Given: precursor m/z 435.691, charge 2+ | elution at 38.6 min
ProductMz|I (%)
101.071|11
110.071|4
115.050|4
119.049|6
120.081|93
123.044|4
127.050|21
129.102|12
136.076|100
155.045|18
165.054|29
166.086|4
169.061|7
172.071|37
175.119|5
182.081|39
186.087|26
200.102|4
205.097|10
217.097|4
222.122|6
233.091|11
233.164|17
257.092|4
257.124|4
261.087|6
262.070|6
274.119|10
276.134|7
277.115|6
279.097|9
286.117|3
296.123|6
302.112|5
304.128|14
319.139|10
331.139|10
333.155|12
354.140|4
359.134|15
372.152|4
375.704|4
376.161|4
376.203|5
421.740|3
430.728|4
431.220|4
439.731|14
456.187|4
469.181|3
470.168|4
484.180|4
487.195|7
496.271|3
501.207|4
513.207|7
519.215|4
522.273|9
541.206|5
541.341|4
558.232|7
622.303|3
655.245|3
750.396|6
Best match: GNFGQANY
Assignment confidence: secure, 99%
Theoretical neutral mass: 869.3668 Da
Intensity explained: 58%
Bonds covered: 5 of 7
From protein: Peroxisomal multifunctional enzyme type 2 (HSD17B4, P51659)
Neutral mass: 869.367 Da
Order not shown by the fragments: G1-N2, Q5-A6
Peak annotations:
- 101.071: imm. Q
- 120.081: imm. F
- 136.076: imm. Y
- 155.045: b2-17
- 172.071: b2
- 182.081: y1
- 186.087: int. GQ
- 200.102: int. QA
- 205.097: int. FG
- 257.124: int. GQA
- 279.097: y2-17
- 296.123: y2
- 302.112: b3-17
- 319.139: b3
- 333.155: int. FGQ
- 359.134: b4-17
- 376.161: b4
- 487.195: b5-17
- 558.232: b6-17

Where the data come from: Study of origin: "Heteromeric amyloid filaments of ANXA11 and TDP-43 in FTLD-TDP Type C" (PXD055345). Species: Homo sapiens. Experimental condition: material: prefrontal cortex, sarkosyl-insoluble filament extract; clinical group: FTLD-TDP type C; extract: sarkosyl-insoluble, chymotrypsin digest; fraction: 1. The protein sample was treated with chymotrypsin for digestion. Instrument: Q Exactive Plus; fragmentation: HCD.